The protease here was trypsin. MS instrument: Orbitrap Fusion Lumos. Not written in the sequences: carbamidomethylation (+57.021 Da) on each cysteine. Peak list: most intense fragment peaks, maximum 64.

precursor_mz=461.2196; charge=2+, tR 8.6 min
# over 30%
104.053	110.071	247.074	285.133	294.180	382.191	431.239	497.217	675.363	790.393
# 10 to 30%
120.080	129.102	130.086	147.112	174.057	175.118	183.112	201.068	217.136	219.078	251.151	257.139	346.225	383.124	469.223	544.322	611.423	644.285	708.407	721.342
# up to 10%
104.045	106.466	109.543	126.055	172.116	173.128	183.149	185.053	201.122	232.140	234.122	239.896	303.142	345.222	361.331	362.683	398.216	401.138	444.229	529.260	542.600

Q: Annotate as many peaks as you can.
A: [(147.112, "y1"), (294.180, "y2"), (431.239, "y3"), (544.322, "y4"), (675.363, "y5"), (790.393, "y6"), (247.074, "b2"), (129.102, "y1-H2O"), (130.086, "y1-NH3"), (219.078, "a2"), (251.151, "internal LH"), (257.139, "internal HF-CO"), (285.133, "internal HF"), (382.191, "internal MLH"), (398.216, "internal LHF"), (497.217, "internal DMLH"), (529.260, "internal MLHF"), (104.053, "imm(M)"), (110.071, "imm(H)"), (120.080, "imm(F)")]

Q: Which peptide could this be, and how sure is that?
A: MDMLHFK
Confidence in the match: almost certain

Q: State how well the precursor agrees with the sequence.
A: Theoretical m/z = 461.2197, thus error = -0.2 ppm.

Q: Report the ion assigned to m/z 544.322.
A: Peak at m/z 544.322, assigned y4: the last 4 residues (LHFK), charge 1+.

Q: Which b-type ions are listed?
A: b2.

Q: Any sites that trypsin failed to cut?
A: No missed sites.